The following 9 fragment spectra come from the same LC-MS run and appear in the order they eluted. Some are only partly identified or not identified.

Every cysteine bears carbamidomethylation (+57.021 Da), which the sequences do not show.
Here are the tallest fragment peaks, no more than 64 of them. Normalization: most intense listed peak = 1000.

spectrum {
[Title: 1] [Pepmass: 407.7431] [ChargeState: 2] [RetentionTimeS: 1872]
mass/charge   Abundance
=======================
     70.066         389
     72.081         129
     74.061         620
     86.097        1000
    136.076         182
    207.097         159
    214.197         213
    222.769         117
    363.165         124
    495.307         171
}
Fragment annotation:
86.097 immonium L/I
74.061 immonium T
70.066 immonium P
495.307 b5
207.097 y2
72.081 immonium V
Proposed sequence: RVPAALTS
ID confidence: 0.90
Close rivals: none found
Elemental formula: C35H63N11O11
Calculated mass: 813.4709 Da
Observed mass: 813.472 Da

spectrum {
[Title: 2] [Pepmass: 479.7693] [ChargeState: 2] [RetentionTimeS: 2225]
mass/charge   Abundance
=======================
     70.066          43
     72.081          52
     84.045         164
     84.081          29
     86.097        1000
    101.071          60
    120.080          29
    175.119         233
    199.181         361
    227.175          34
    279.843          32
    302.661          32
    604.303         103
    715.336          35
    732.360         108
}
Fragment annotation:
86.097 immonium L/I
199.181 a2
175.119 y1
84.045 immonium Q-NH3
732.360 y6
604.303 y5
101.071 immonium Q
715.336 y6-NH3
227.175 b2
Proposed sequence: LLQSNLDR
ID confidence: 0.90
Close rivals: none found
Elemental formula: C40H71N13O14
Calculated mass: 957.5243 Da
Observed mass: 957.524 Da

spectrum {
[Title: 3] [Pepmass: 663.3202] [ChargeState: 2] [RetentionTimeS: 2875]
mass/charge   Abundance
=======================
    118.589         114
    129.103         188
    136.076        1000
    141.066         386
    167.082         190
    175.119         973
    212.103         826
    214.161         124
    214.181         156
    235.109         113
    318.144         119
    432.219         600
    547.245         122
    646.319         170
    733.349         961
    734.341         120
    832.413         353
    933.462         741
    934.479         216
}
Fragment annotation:
136.076 immonium Y
175.119 y1
733.349 y7
212.103 b3-H2O
933.462 y9
432.219 y4
141.066 b2-H2O
832.413 y8
646.319 y6
547.245 y5
235.109 internal AY
Proposed sequence: GTAYTVSVDAADR
ID confidence: 0.99
Close rivals: none found
Elemental formula: C55H88N16O22
Calculated mass: 1324.6259 Da
Observed mass: 1324.626 Da

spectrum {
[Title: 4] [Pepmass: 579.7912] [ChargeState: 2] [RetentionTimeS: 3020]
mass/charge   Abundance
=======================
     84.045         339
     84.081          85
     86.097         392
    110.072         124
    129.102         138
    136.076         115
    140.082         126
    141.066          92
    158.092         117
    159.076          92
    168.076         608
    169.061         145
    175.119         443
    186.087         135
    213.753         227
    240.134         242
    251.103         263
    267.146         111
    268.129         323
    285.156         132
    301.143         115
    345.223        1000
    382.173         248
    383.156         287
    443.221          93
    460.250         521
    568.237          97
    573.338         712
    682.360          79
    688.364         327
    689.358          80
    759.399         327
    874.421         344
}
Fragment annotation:
345.223 y3
573.338 y5
460.250 y4
175.119 y1
86.097 immonium L/I
759.399 y7
382.173 b5-H2O
169.061 b2-H2O
158.092 y1-NH3
568.237 b7-H2O
443.221 y4-NH3
159.076 a2
Proposed sequence: ADAAADALDVAR
ID confidence: 0.90
Close rivals: none found
Elemental formula: C47H79N15O19
Calculated mass: 1157.5677 Da
Observed mass: 1157.568 Da

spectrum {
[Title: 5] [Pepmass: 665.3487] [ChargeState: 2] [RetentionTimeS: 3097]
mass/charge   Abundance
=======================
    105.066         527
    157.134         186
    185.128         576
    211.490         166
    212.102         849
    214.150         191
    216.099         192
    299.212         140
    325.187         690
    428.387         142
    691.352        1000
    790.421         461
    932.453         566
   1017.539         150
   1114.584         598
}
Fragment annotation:
691.352 y7
325.187 internal PNL
1114.584 y11
790.421 y8
216.099 b2
1017.539 y10
Proposed sequence: SQPNLVGYGAAPR
ID confidence: 0.90
Close rivals: none found
Elemental formula: C58H92N18O18
Calculated mass: 1328.6837 Da
Observed mass: 1328.683 Da

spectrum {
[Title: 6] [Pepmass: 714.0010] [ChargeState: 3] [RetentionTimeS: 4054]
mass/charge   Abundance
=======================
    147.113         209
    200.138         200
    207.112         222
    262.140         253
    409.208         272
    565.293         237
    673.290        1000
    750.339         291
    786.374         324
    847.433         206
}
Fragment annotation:
673.290 b6
786.374 b7
409.208 y3
262.140 y2
565.293 y5
147.113 y1
Proposed sequence: TREGNDLIAEM[Oxidation]EEAGVFDK
ID confidence: 0.90
Close rivals: none found
Elemental formula: C89H142N24O35S
Calculated mass: 2138.9790 Da
Observed mass: 2138.981 Da

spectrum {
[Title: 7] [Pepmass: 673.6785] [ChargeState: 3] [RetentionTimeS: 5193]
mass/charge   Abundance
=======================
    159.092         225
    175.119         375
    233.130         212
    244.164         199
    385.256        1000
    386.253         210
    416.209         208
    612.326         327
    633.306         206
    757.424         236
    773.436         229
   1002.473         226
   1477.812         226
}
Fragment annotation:
385.256 y3
175.119 y1
612.326 b5
757.424 y7
1002.473 b8
416.209 b3
Proposed sequence: RMQPVFQDPYGSIDPLR
ID confidence: 0.70
Close rivals: RMQPVFQDPYGSLDPLR (prob. 0.20)
Observed mass: 2018.014 Da

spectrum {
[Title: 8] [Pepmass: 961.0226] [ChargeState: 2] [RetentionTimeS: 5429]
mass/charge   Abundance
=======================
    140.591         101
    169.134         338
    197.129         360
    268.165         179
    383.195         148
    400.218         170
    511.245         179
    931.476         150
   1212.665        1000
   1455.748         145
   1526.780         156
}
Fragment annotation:
1212.665 y12
197.129 internal VP
169.134 internal VP-CO
268.165 internal PVA
1526.780 y15
931.476 y9
383.195 internal PVAD
1455.748 y14
Proposed sequence: VVPVADQPLATAAIEEAAR
ID confidence: 0.60
Close rivals: none found
Observed mass: 1920.031 Da

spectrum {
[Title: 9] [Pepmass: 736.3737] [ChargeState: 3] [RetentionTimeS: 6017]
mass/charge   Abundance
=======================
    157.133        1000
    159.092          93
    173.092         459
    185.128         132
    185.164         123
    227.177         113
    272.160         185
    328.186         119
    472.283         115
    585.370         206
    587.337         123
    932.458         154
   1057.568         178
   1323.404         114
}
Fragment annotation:
157.133 a2
585.370 y5
1057.568 y10
185.128 b2
472.283 y4
159.092 immonium W
Proposed sequence: AIGEDEWVLHAASQDLPSLR
ID confidence: 0.60
Close rivals: none found
Observed mass: 2206.099 Da

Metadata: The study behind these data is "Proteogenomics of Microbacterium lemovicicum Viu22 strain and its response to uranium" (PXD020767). The biological source of the sample is Microbacterium sp. LEw-1055. Recorded for this sample: strain: Viu22. Peptides were generated by digestion with trypsin. These spectra were measured on Q Exactive HF.